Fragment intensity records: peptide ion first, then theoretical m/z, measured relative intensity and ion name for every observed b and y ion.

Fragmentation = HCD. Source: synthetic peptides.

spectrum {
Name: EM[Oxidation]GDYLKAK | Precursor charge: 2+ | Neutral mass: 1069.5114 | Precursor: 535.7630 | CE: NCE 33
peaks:
147.113 : 749 [y1] / 218.150 : 809 [y2] / 277.085 : 170 [b2] / 311.700 : 70 [y5^2] / 346.245 : 609 [y3] / 369.213 : 20 [y6^2] / 397.724 : 140 [y7^2] / 449.134 : 30 [b4] /
459.329 : 330 [y4] / 471.242 : 230 [y8^2] / 612.197 : 20 [b5] / 622.392 : 470 [y5] / 725.281 : 30 [b6] / 737.419 : 130 [y6] / 794.441 : 999 [y7] / 924.413 : 90 [b8] /
941.476 : 50 [y8]
}

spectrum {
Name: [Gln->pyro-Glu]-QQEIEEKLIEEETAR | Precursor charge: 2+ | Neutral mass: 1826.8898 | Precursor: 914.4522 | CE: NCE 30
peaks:
175.119 : 120 [y1] / 240.098 : 300 [b2] / 246.156 : 60 [y2] / 347.204 : 160 [y3] / 369.140 : 999 [b3] / 476.246 : 180 [y4] / 482.225 : 500 [b4] / 544.801 : 140 [y9^2] /
605.289 : 300 [y5] / 609.322 : 170 [y10^2] / 611.267 : 230 [b5] / 673.844 : 160 [y11^2] / 730.386 : 260 [y12^2] / 734.332 : 679 [y6] / 740.310 : 70 [b6] / 794.907 : 120 [y13^2] /
847.416 : 849 [y7] / 868.405 : 20 [b7] / 960.500 : 949 [y8] / 981.489 : 360 [b8] / 1088.595 : 440 [y9] / 1094.573 : 140 [b9] / 1217.637 : 410 [y10] / 1223.615 : 60 [b10] /
1346.680 : 440 [y11] / 1459.764 : 50 [y12] / 1481.701 : 20 [b12]
}

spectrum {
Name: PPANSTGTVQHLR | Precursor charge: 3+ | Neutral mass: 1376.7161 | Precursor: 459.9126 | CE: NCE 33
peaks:
175.119 : 350 [y1] / 195.113 : 30 [b2] / 213.135 : 130 [y3^2] / 266.150 : 70 [b3] / 277.164 : 40 [y4^2] / 288.203 : 280 [y2] / 326.698 : 80 [y5^2] / 377.222 : 40 [y6^2] /
380.193 : 140 [b4] / 405.733 : 60 [y7^2] / 425.262 : 779 [y3] / 456.257 : 50 [y8^2] / 467.225 : 120 [b5] / 499.773 : 60 [y9^2] / 545.767 : 10 [b11^2] / 553.320 : 999 [y4] /
556.794 : 90 [y10^2] / 568.273 : 60 [b6] / 592.313 : 90 [y11^2] / 625.294 : 150 [b7] / 640.839 : 140 [y12^2] / 652.389 : 330 [y5] / 726.342 : 300 [b8] / 753.437 : 120 [y6] /
810.458 : 350 [y7] / 825.410 : 80 [b9] / 911.506 : 130 [y8] / 953.469 : 40 [b10] / 998.538 : 100 [y9] / 1112.581 : 100 [y10] / 1183.618 : 60 [y11]
}

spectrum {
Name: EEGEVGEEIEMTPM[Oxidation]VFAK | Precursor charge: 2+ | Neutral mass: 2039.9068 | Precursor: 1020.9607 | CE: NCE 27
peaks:
147.113 : 203 [y1] / 218.150 : 283 [y2] / 259.092 : 283 [b2] / 316.114 : 378 [b3] / 365.218 : 594 [y3] / 445.157 : 500 [b4] / 464.287 : 189 [y4] / 544.225 : 243 [b5] /
601.246 : 135 [b6] / 708.375 : 526 [y6] / 730.289 : 135 [b7] / 809.423 : 324 [y7] / 859.332 : 283 [b8] / 940.463 : 324 [y8] / 972.416 : 203 [b9] / 1069.506 : 999 [y9] /
1182.590 : 486 [y10] / 1311.632 : 446 [y11] / 1440.675 : 162 [y12] / 1497.696 : 932 [y13] / 1596.765 : 189 [y14]
}

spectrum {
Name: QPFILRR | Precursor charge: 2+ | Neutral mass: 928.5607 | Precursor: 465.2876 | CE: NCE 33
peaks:
175.119 : 999 [y1] / 331.220 : 30 [y2] / 352.732 : 70 [y5^2] / 378.232 : 90 [b6^2] / 401.258 : 360 [y6^2] / 444.304 : 70 [y3] / 557.388 : 80 [y4] / 704.457 : 200 [y5] /
755.456 : 100 [b6]
}

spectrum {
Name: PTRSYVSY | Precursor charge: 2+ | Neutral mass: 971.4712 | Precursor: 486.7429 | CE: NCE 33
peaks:
182.081 : 999 [y1] / 199.108 : 20 [b2] / 221.624 : 20 [b4^2] / 269.113 : 789 [y2] / 303.156 : 250 [b5^2] / 352.690 : 90 [b6^2] / 355.209 : 80 [b3] / 396.206 : 110 [b7^2] /
442.241 : 100 [b4] / 605.304 : 909 [b5] / 704.373 : 869 [b6] / 774.378 : 120 [y6] / 791.405 : 380 [b7] / 875.426 : 160 [y7]
}

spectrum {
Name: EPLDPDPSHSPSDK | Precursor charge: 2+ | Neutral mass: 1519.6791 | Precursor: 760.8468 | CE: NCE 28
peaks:
147.113 : 60 [y1] / 227.103 : 40 [b2] / 262.140 : 30 [y2] / 340.187 : 20 [b3] / 349.172 : 10 [y3] / 427.704 : 110 [y8^2] / 446.225 : 240 [y4] / 455.214 : 150 [b4] /
533.257 : 170 [y5] / 533.744 : 999 [y10^2] / 591.257 : 130 [y11^2] / 647.799 : 70 [y12^2] / 667.293 : 90 [b6] / 670.315 : 60 [y6] / 687.794 : 10 [b13^2] / 696.326 : 180 [y13^2] /
757.348 : 10 [y7] / 854.400 : 679 [y8] / 969.427 : 50 [y9] / 988.437 : 30 [b9] / 1066.480 : 789 [y10] / 1075.469 : 40 [b10] / 1181.507 : 140 [y11] / 1294.591 : 40 [y12]
}

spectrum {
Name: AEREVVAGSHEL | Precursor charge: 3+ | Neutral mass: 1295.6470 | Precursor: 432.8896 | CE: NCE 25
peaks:
132.102 : 20 [y1] / 201.087 : 20 [b2] / 243.619 : 20 [b4^2] / 271.632 : 20 [y5^2] / 293.153 : 110 [b5^2] / 307.151 : 150 [y6^2] / 342.687 : 40 [b6^2] / 356.685 : 30 [y7^2] /
357.188 : 20 [b3] / 398.203 : 80 [y3] / 485.235 : 70 [y4] / 486.231 : 130 [b4] / 542.257 : 470 [y5] / 548.791 : 30 [y10^2] / 585.299 : 999 [b5] / 613.294 : 899 [y6] /
684.367 : 350 [b6] / 712.362 : 110 [y7] / 755.405 : 10 [b7]
}

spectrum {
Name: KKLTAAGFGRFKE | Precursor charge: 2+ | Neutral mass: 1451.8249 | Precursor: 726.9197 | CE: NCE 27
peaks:
148.060 : 40 [y1] / 257.197 : 330 [b2] / 276.155 : 50 [y2] / 370.281 : 290 [b3] / 423.224 : 30 [y3] / 471.329 : 120 [b4] / 491.759 : 30 [y9^2] / 542.283 : 30 [y10^2] /
542.366 : 210 [b5] / 589.346 : 100 [b11^2] / 598.825 : 200 [y11^2] / 613.403 : 230 [b6] / 636.346 : 100 [y5] / 653.393 : 999 [b12^2] / 662.872 : 839 [y12^2] / 670.425 : 40 [b7] /
783.415 : 80 [y6] / 817.493 : 60 [b8] / 840.436 : 450 [y7] / 911.473 : 480 [y8] / 982.510 : 370 [y9] / 1083.558 : 649 [y10] / 1177.684 : 30 [b11] / 1196.642 : 809 [y11] /
1324.737 : 100 [y12]
}

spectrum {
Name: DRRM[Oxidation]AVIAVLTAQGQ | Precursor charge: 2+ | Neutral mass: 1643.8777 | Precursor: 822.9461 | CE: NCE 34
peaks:
147.076 : 999 [y1] / 204.098 : 320 [y2] / 272.135 : 40 [b2] / 332.156 : 260 [y3] / 403.194 : 160 [y4] / 428.236 : 80 [b3] / 429.734 : 40 [b7^2] / 465.253 : 160 [b8^2] /
504.241 : 160 [y5] / 514.787 : 280 [b9^2] / 571.329 : 220 [b10^2] / 575.272 : 60 [b4] / 617.325 : 140 [y6] / 621.853 : 280 [b11^2] / 657.372 : 200 [b12^2] / 716.394 : 80 [y7] /
721.401 : 300 [b13^2] / 749.912 : 180 [b14^2] / 765.433 : 519 [y14^2] / 929.499 : 40 [b8]
}

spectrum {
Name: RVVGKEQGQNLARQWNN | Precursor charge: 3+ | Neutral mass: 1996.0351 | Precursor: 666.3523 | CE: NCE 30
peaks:
133.061 : 666 [y1] / 247.104 : 555 [y2] / 256.177 : 222 [b2] / 355.245 : 555 [b3] / 399.235 : 222 [b7^2] / 412.267 : 222 [b4] / 427.746 : 111 [b8^2] / 433.183 : 111 [y3] /
491.775 : 333 [b9^2] / 540.362 : 222 [b5] / 548.797 : 444 [b10^2] / 605.339 : 333 [b11^2] / 669.404 : 222 [b6] / 717.343 : 444 [y5] / 718.908 : 444 [b13^2] / 782.937 : 666 [b14^2] /
788.380 : 999 [y6] / 797.463 : 111 [b7] / 854.484 : 222 [b8] / 875.977 : 777 [b15^2] / 901.464 : 444 [y7] / 932.998 : 666 [b16^2] / 1015.507 : 555 [y8] / 1200.587 : 222 [y10]
}